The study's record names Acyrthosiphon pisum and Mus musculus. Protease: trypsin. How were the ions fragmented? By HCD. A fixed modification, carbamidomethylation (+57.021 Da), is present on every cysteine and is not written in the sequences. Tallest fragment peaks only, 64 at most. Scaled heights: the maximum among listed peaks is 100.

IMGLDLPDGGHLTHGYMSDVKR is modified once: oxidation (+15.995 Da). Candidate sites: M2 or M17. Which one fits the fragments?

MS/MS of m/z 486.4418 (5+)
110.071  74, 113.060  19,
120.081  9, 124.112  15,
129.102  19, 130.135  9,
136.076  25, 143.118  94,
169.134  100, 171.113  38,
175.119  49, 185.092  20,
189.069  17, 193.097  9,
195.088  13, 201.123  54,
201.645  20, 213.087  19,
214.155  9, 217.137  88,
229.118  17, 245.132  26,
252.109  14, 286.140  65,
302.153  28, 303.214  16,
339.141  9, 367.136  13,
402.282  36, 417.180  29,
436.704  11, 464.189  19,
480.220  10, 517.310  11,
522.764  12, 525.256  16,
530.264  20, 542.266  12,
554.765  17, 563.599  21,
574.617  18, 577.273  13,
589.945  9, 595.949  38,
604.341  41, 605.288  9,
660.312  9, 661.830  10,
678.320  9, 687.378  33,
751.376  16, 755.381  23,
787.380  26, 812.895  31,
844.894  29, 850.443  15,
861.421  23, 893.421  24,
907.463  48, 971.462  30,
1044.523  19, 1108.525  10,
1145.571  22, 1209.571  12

Checked against y16^3 at 595.949, y15^2 at 844.894 and y8 at 971.462: M17 fits, no fit for M2. M17 carries the modification: IMGLDLPDGGHLTHGYM(ox)SDVKR.

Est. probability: 0.99
Peak assignments: imm(H) 110.071, imm(Y) 136.076, GL-CO internal 143.118, GL internal 171.113, y1 175.119, PD-CO internal 185.092, MG internal 189.069, GH internal 195.088, LD-CO internal 201.123, y3^2 201.645, PD internal 213.087, a2 217.137, LD internal 229.118, b2 245.132, GGH internal 252.109, GLD internal 286.140, b3 302.153, y2 303.214, DGGH internal 367.136, y3 402.282, MGLD internal 417.180, PDGGH internal 464.189, y4 517.310, y9-CH4SO^2 522.764, y14^3 525.256, b5 530.264, y9^2 554.765, y15^3 563.599, PDGGHL internal 577.273, y16^3 595.949, y5 604.341, y10^2 605.288, y11^2 661.830, y6-CH4SO 687.378, y6 751.376, y14-CH4SO^2 755.381, y14^2 787.380, y15-CH4SO^2 812.895, y15^2 844.894, y7-CH4SO 850.443, y16-CH4SO^2 861.421, y16^2 893.421, y8-CH4SO 907.463, y8 971.462, y9-CH4SO 1044.523, y9 1108.525, y10-CH4SO 1145.571, y10 1209.571